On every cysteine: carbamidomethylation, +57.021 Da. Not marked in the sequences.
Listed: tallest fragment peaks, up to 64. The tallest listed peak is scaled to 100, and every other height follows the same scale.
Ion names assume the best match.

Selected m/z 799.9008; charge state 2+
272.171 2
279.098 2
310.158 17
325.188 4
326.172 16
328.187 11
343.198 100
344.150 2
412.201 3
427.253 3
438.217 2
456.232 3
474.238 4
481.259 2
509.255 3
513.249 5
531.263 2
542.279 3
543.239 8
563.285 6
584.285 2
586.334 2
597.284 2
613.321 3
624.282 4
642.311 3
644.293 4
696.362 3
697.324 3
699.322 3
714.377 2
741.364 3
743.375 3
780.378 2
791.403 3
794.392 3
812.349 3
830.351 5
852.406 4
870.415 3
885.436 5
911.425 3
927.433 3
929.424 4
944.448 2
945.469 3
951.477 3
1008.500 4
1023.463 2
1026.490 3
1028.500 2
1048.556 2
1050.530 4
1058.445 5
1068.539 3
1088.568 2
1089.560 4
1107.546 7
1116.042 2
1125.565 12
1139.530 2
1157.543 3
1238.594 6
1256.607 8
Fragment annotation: y3 (343.198) | y4 (474.238) | y5 (531.263) | y6 (885.436) | b3 (328.187) | b4 (427.253) | b5 (542.279) | b6 (613.321) | b7 (714.377) | b8 (1068.539) | b9 (1125.565) | b9^2 (563.285) | b10 (1256.607) | b12^2 (741.364) | y3-H2O (325.188) | y3-NH3 (326.172) | y4-H2O (456.232) | b7-H2O (696.362) | b8-H2O (1050.530) | b9-H2O (1107.546) | b10-H2O (1238.594) | internal K(+226.08)G (412.201) | internal TK(+226.08)G (513.249) | internal K(+226.08)GM (543.239) | internal ATK(+226.08)G (584.285) | internal TK(+226.08)GM (644.293)
Best hit: VVEVDATK(+226.08)GMPQV
Confidence in the match: fairly high, 90%
Chemical formula: C69H115N17O22S2
Calculated monoisotopic mass: 1597.7844 Da
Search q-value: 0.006

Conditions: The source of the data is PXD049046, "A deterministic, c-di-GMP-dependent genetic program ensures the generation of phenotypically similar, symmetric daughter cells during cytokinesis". This one is from Myxococcus xanthus. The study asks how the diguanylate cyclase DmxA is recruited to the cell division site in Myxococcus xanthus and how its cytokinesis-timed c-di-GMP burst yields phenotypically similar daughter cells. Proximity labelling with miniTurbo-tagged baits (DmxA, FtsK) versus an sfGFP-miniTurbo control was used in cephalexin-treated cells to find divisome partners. Cells with biotin 100 µM and cephalexin 35 µg/ml for 4 h; RIPA lysis, streptavidin bead enrichment, on-bead trypsin digest, C18 desalting; nanoLC C18 40 min gradient, Orbitrap Exploris 480, data-dependent acquisition. Sample conditions: material: cells; treatment: biotin 100 µM and cephalexin 35 µg/ml; time: 4 h; medium: 1% CTT liquid medium; extract: streptavidin enrichment of biotinylated proteins, on-bead tryptic digest. The peptides come from proteins digested with trypsin. The fragmentation method was HCD, and the measurements were made on Orbitrap Exploris 480.